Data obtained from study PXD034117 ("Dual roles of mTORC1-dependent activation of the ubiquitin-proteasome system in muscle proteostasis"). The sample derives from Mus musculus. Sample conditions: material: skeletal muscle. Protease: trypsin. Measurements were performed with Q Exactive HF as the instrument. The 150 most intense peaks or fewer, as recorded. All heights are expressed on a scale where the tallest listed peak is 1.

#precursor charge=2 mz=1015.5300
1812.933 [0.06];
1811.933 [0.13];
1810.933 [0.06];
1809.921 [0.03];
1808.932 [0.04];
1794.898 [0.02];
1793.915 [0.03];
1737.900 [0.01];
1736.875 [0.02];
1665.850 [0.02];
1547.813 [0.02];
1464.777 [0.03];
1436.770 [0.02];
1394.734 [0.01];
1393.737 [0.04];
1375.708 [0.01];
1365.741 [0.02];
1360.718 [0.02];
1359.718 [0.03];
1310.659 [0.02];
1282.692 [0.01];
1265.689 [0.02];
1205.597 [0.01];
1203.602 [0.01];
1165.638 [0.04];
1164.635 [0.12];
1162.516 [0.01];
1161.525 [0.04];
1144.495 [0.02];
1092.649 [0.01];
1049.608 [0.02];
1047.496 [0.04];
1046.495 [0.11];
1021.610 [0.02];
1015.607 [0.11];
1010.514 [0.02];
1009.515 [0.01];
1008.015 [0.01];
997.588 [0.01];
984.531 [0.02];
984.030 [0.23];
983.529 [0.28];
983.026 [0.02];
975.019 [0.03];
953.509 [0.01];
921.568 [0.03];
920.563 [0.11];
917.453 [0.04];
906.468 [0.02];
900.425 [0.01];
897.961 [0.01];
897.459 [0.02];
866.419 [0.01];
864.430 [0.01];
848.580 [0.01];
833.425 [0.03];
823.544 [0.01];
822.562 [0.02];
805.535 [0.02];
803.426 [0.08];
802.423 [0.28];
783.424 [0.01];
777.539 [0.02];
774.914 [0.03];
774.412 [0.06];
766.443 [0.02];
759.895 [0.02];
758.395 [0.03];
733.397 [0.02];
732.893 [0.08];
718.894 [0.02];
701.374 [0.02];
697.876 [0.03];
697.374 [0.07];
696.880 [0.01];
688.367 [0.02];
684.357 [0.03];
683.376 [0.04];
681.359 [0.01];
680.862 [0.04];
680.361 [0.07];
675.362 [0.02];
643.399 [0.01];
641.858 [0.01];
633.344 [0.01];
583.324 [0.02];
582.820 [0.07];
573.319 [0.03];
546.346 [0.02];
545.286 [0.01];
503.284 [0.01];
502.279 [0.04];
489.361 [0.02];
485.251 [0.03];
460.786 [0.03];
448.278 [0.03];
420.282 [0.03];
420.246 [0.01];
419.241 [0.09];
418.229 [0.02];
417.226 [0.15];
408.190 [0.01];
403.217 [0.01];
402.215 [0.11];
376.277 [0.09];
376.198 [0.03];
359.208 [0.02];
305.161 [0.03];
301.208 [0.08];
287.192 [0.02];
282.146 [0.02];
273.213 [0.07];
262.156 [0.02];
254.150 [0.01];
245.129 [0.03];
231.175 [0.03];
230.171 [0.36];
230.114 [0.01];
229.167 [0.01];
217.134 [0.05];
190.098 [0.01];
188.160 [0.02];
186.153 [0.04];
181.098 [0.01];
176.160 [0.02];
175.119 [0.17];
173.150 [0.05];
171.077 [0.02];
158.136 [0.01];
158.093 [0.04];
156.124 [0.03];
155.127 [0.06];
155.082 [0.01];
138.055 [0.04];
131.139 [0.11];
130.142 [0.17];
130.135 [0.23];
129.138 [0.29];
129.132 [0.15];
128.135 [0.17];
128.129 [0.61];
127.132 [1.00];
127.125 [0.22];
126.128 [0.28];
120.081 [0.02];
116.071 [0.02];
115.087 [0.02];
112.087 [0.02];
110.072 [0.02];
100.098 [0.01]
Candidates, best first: {"[TMT6plex]-AFK[TMT6plex]DEDTQAM[Oxidation]PFR": 0.99}
Mods: a TMT 6/10/11-plex tag on the N-terminus, a TMT 6/10/11-plex tag on K3 and oxidation on M10
Formula: C84[13C]8H142N20[15N]2O27S
Backbone bonds with an ion: 11 of 12
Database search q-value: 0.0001
Source protein: Ovalbumin (SERPINB14, P01012)
Organism: Gallus gallus
Precursor neutral mass: 2029.045 Da
Fragment assignments: 112.087 = imm. R-17 | 120.081 = imm. F | 126.128 = reporter | 127.125 = reporter | 127.132 = reporter | 128.129 = reporter | 128.135 = reporter | 129.132 = reporter | 129.138 = reporter | 130.135 = reporter | 130.142 = reporter | 131.139 = reporter | 158.093 = y1-17 | 175.119 = y1 | 230.171 = cleaved tag | 231.175 = cleaved tag iso1 | 273.213 = a1 | 301.208 = b1 | 305.161 = y2-17 | 402.215 = y3-17 | 403.217 = y3-17 iso1 | 419.241 = y3 | 420.246 = y3 iso1 | 420.282 = a2 | 448.278 = b2 | 502.279 = y4-64 | 503.284 = y4-64 iso1 | 573.319 = y5-64 | 582.820 = b6^2 | 583.324 = b6^2 iso1 | 633.344 = b7^2 | 688.367 = b8-18^2 | 697.374 = b8^2 | 697.876 = b8^2 iso1 | 701.374 = y6-64 | 732.893 = b9^2 | 733.397 = b9^2 iso1 | 777.539 = a3 | 802.423 = y7-64 | 803.426 = y7-64 iso1 | 805.535 = b3 | 866.419 = y7 | 917.453 = y8-64 | 920.563 = b4 | 921.568 = b4 iso1 | 983.529 = parent-64^2 | 984.030 = parent-64^2 iso1 | 984.531 = parent-64^2 iso2 | 1021.610 = a5 | 1046.495 = y9-64 | 1047.496 = y9-64 iso1 | 1049.608 = b5 | 1161.525 = y10-64 | 1164.635 = b6 | 1165.638 = b6 iso1 | 1265.689 = b7 | 1365.741 = a8 | 1393.737 = b8 | 1394.734 = b8 iso1 | 1464.777 = b9 | 1547.813 = b10-64 | 1665.850 = y12-64